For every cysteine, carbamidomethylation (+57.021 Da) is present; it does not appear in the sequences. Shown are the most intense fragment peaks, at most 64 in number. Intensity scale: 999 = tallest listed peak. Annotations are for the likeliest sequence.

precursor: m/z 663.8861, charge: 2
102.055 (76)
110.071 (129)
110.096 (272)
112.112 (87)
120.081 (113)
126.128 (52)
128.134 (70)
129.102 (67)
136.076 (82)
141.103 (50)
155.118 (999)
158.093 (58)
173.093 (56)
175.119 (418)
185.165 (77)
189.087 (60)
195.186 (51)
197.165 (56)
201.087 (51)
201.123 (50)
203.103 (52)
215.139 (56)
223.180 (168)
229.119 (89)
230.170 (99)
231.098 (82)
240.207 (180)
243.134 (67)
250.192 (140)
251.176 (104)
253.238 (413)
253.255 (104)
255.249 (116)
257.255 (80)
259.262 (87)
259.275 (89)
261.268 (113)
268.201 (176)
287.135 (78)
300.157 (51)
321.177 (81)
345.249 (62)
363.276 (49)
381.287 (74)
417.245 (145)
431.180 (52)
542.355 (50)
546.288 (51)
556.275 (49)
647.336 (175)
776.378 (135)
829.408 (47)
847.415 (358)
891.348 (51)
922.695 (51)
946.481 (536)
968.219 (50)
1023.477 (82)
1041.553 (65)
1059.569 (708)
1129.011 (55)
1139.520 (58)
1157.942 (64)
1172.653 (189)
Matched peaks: [(175.119, "y1+ +R"), (417.245, "y3+ +LE"), (546.288, "y4+ +E"), (647.336, "y5+ +T"), (776.378, "y6+ +E"), (847.415, "y7+ +A"), (946.481, "y8+ +V"), (1059.569, "y9+ +I"), (1172.653, "y10+ +L"), (155.118, "b1+ +(+26.02)-K"), (268.201, "b2+ +L"), (381.287, "b3+ +I"), (158.093, "y1-NH3+"), (287.135, "y2-NH3+"), (829.408, "y7-H2O+"), (1041.553, "y9-H2O+"), (250.192, "b2-H2O+"), (251.176, "b2-NH3+"), (363.276, "b3-H2O+"), (240.207, "a2+"), (173.093, "AE-CO internal"), (201.087, "AE internal"), (203.103, "ET-CO internal"), (215.139, "EL-CO internal"), (231.098, "ET internal"), (243.134, "EL internal"), (300.157, "VAE internal"), (431.180, "AETE internal"), (102.055, "immonium E")]
Best match: (+26.02)-KLIVAETELER
Est. probability: 0.90
Error: +1.6 ppm
Intensity explained: 62%
Backbone bonds with an ion: 9 of 10
Neutral mass: 1325.758 Da

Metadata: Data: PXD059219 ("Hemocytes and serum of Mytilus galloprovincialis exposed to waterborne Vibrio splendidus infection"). The biological material was derived from Mytilus galloprovincialis. Sample details: run type: fraction series; material: hemocytes; tmt mix: 5 control and 5 Vibrio splendidus infected pools; fraction: high pH fraction 1. The digest was prepared with trypsin. Instrument: LTQ Orbitrap Elite.